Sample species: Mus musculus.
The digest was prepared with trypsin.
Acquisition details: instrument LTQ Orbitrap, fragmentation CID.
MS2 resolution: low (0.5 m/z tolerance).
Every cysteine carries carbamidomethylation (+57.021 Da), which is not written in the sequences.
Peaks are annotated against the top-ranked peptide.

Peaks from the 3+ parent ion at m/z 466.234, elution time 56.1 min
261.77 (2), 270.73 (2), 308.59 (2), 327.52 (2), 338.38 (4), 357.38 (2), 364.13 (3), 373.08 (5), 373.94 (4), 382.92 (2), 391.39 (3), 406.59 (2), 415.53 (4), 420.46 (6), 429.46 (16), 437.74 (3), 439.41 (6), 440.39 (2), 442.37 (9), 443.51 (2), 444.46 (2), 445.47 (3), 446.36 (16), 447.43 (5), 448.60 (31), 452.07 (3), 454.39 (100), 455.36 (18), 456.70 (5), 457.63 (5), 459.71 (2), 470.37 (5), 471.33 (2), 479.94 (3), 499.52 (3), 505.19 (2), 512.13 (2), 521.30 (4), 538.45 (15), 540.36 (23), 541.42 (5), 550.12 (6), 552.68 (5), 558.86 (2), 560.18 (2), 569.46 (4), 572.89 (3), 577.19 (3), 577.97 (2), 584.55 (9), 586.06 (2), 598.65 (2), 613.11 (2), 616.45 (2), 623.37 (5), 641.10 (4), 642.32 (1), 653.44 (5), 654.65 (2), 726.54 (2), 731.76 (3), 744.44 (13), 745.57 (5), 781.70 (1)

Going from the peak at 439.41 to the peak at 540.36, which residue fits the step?
The gap equals 100.95 and corresponds to threonine (T), which has a residue mass of 101.05.

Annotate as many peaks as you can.
y4 540.36 | y7-H2O(2+) 446.36 | b7(2+) 429.46 | b6 744.44 | y3 439.41 | y4 M+1 541.42 | b6 M+1 745.57 | y5 653.44 | y6(2+) 391.39 | y3 M+1 440.39

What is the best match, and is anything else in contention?
EMNIQQLTTYR
Certainty: confident, 99%
Not ruled out: none

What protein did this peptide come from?
Calretinin (Calb2, Q08331), residues 234 to 244.

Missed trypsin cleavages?
Missed cleavages: none.

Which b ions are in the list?
b6 and b7.